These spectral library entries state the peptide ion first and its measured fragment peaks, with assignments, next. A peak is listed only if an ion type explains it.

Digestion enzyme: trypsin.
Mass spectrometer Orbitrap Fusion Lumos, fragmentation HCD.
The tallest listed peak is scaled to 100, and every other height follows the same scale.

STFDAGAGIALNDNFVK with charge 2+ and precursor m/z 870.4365
1. picco 1218.652: 32 [y12]
2. picco 1161.631: 14 [y11]
3. picco 1090.593: 46 [y10]
4. picco 920.486: 51 [y8]
5. picco 849.450: 27 [y7]
6. picco 736.365: 28 [y6]
7. picco 622.324: 13 [y5]
8. picco 507.294: 25 [y4]
9. picco 451.183: 14 [b4]
10. picco 364.151: 13 [int(TFD)]
11. picco 318.146: 18 [b3-H2O]
12. picco 263.103: 24 [int(FD)]
13. picco 244.093: 14 [int(DAG)]
14. picco 189.087: 27 [b2]
15. picco 187.072: 17 [int(DA)]
16. picco 171.077: 15 [b2-H2O]
17. picco 161.092: 15 [a2]
18. picco 147.113: 22 [y1]
19. picco 129.103: 36 [y1-H2O]
20. picco 120.081: 100 [imm(F)]
Chance of being right: 99%